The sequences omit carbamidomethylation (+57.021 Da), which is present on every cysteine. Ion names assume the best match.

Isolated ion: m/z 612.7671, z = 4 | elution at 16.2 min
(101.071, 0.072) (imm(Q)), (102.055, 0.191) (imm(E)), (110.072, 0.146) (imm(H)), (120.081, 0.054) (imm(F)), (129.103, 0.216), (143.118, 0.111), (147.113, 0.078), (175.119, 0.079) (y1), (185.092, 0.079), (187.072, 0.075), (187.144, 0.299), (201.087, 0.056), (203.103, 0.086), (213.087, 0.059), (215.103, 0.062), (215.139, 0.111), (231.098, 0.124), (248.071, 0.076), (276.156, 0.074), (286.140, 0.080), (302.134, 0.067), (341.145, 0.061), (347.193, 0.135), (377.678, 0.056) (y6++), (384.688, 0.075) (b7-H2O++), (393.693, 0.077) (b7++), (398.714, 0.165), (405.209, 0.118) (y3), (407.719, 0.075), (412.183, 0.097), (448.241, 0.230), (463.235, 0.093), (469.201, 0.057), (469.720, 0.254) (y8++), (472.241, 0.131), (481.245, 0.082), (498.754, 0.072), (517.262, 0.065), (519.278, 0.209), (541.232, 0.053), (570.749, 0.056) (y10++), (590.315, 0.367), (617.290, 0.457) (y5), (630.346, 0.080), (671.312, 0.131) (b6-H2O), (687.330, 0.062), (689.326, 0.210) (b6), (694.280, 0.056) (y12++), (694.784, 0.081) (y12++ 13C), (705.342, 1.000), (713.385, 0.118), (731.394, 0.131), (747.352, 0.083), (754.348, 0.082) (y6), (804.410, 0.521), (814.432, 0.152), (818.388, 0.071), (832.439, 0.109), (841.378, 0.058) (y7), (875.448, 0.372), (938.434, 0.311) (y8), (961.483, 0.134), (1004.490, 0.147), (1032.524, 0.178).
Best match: LSHTYSPFQSCSDPSHPDTER, 99%
Modified residues: only the fixed ones
Calculated mass: 2447.0448 Da
Mass error: -2.2 ppm
Explained intensity: 28%
Backbone bonds with an ion: 10 of 20
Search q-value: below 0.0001
Measured neutral mass: 2447.039 Da
Order not shown by the fragments: L1-S6, F8-Q9, S10-C11, S12-D13, P17-D18, T19-E20

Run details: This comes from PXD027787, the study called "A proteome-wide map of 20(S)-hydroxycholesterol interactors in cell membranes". Species sampled: Mus musculus. Sample details: strain: NIH3T3; material: cell lysate; extract: biotinylated 20(S)-hydroxycholesterol probe pulldown. The peptides result from digestion with trypsin. Frag. method: HCD.